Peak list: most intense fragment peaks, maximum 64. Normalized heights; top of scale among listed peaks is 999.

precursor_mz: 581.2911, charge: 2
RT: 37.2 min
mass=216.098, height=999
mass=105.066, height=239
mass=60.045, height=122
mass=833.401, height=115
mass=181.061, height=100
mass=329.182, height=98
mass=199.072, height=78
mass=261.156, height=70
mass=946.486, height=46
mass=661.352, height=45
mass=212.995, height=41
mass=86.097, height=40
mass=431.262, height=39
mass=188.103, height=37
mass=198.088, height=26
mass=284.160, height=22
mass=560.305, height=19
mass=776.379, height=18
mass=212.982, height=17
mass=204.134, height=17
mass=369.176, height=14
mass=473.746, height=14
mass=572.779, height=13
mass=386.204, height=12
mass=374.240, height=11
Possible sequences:
1. SQIGDTEGLGGK: 99%
Modified residues: none | Precursor mass error: +0.3 ppm | Cleavages seen: 9 of 11 | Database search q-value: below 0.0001 | Organism: Cryptococcus neoformans | Precursor neutral mass: 1160.568 Da | Order not shown by the fragments: S1-Q2, G11-K12
Ions assigned: 60.045 = a1, 86.097 = immonium L/I, 188.103 = a2, 198.088 = b2-H2O, 199.072 = b2-NH3, 204.134 = y2, 216.098 = b2, 261.156 = y3, 329.182 = b3, 369.176 = b4-NH3, 374.240 = y4, 386.204 = b4, 431.262 = y5, 473.746 = y10++, 560.305 = y6, 572.779 = precursor-NH3++, 661.352 = y7, 776.379 = y8, 833.401 = y9, 946.486 = y10

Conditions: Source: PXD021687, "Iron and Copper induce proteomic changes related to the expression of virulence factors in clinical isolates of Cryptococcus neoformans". Taxonomy: Cryptococcus neoformans VNI. Experimental condition: strain: clinical isolate 2807 (VNI); material: cytoplasmic protein extract of yeast cells; medium: minimal medium. Peptides were produced with trypsin as the protease. The data come from Q Exactive HF.